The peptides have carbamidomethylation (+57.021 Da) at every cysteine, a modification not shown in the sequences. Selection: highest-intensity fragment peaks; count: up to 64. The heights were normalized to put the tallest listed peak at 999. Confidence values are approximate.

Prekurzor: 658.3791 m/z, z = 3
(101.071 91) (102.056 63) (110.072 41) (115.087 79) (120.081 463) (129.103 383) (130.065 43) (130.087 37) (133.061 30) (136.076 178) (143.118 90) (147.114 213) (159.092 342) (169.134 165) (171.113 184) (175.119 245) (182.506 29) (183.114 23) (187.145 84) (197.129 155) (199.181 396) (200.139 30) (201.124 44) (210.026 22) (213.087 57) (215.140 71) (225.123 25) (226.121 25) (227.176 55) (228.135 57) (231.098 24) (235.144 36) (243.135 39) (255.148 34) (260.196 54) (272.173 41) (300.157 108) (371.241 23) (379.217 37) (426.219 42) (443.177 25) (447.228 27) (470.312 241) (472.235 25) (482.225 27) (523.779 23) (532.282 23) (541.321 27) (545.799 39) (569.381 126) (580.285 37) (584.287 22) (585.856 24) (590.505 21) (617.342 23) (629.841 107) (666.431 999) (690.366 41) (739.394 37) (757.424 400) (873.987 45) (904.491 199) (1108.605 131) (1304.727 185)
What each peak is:
mz,ion
175.119,y1
272.173,y2
371.241,y3
470.312,y4
569.381,y5
666.431,y6
1108.605,y10
1304.727,y12
873.987,y16++
227.176,b2
541.321,b5
255.148,y2-NH3
545.799,y10-H2O++
199.181,a2
169.134,int. PV-CO
197.129,int. PV
200.139,int. AK
213.087,int. PD
231.098,int. ET
443.177,int. PDET
102.056,imm(E)
159.092,imm(W)
Ranked matches:
#1 LLWGAKPVPDETPVVVPR (0.99)
Elemental formula: C93H149N23O24; Matched intensity: 49%; From protein: Dynein heavy chain, putative (Tb11.01.0390, Q384K3); Position in protein: 202-219; Order not fixed by the main ion series: W3-A5, P7-V8, P9-T12

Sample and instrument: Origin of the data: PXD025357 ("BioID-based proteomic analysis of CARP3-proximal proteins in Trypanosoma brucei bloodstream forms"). Species: Trypanosoma brucei. Proteins were cut into peptides with trypsin. Note that the instrument was Q Exactive. Fragment m/z values are singly charged equivalents where a charge could be assigned, and as recorded otherwise.